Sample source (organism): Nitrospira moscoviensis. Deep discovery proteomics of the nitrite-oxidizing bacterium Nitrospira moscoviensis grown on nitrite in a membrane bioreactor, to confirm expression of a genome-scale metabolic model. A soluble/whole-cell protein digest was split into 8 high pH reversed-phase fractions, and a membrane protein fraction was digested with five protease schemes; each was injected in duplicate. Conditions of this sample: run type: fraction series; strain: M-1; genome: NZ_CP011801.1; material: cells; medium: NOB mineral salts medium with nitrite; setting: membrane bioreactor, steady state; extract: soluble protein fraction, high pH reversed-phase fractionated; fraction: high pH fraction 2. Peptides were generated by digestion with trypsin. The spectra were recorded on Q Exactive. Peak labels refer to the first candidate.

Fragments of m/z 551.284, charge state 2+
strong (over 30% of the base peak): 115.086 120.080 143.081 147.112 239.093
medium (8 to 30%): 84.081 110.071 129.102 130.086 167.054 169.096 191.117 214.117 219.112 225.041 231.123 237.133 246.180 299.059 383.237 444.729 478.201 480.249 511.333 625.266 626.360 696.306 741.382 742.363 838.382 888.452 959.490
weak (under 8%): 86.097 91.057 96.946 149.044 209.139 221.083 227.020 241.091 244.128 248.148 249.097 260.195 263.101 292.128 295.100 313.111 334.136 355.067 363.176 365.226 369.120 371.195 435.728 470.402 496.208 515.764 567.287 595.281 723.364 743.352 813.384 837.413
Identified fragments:
147.112 y1
246.180 y2
383.237 y3
511.333 y4
626.360 y5
741.382 y6
371.195 y6^2+
888.452 y7
444.729 y7^2+
959.490 y8
480.249 y8^2+
515.764 y9^2+
143.081 b2
214.117 b3
129.102 y1-H2O
130.086 y1-NH3
365.226 y3-H2O
435.728 y7-H2O^2+
838.382 b8-H2O
115.086 a2
191.117 AF-CO internal
209.139 HV-CO internal
219.112 AF internal
237.133 HV internal
244.128 DK internal
263.101 FD internal
334.136 AFD internal
496.208 DDKH internal
84.081 imm K-NH3
110.071 imm H
120.080 imm F
ID: AAAFDDKHVK, probability 0.99
Modified residues: none | Formula: C49H76N14O15 | Monoisotopic mass: 1100.5615 Da | Bonds covered: 9 of 9 | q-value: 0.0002 | Protein's organism: Nitrospira moscoviensis